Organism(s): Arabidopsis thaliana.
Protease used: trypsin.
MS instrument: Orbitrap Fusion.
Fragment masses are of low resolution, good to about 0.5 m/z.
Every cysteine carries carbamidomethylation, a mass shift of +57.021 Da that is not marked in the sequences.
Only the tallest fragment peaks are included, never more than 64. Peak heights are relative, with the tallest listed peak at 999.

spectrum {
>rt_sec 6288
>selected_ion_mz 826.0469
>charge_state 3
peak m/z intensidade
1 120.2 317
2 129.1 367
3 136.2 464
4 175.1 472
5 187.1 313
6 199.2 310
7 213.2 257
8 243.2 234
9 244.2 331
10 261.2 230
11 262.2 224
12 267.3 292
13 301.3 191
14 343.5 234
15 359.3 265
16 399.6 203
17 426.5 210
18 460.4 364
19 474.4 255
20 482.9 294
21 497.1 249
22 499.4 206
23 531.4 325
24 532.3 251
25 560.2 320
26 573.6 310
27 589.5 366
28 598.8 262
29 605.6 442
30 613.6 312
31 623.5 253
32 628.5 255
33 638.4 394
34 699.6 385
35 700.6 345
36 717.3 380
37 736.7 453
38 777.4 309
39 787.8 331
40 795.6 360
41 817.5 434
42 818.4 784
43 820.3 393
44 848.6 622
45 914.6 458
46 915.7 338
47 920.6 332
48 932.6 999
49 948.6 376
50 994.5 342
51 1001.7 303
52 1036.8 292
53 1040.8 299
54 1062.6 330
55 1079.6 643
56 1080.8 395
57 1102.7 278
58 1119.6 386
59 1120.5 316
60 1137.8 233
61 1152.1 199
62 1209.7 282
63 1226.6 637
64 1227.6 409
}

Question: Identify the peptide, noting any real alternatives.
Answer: TDNEYNDLATIFFNTQDDAIR (near certain)

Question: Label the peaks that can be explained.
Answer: y1 = 175.1; y3 = 359.3; y4 = 474.4; y5 = 589.5; y6 = 717.3; y7 = 818.4; y8 = 932.6; y9 = 1079.6; y10 = 1226.6; b4 = 460.4; b5 = 623.5; b10 = 1137.8; b12^2+ = 699.6; y10-NH3 = 1209.7; prec-H2O^3+ = 820.3; imm F = 120.2; imm Y = 136.2; y9 iso1 = 1080.8; y10 iso1 = 1227.6

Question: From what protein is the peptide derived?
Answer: Chloride channel protein CLC-d (CLC-D, P92943), residues 415 to 435 (other genes whose proteins hold it: 4).

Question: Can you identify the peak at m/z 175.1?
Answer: m/z 175.1 is y1: the last residue (R), charge 1+.

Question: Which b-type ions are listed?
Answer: b4, b5, b10 and b12.

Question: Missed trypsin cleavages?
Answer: No, none.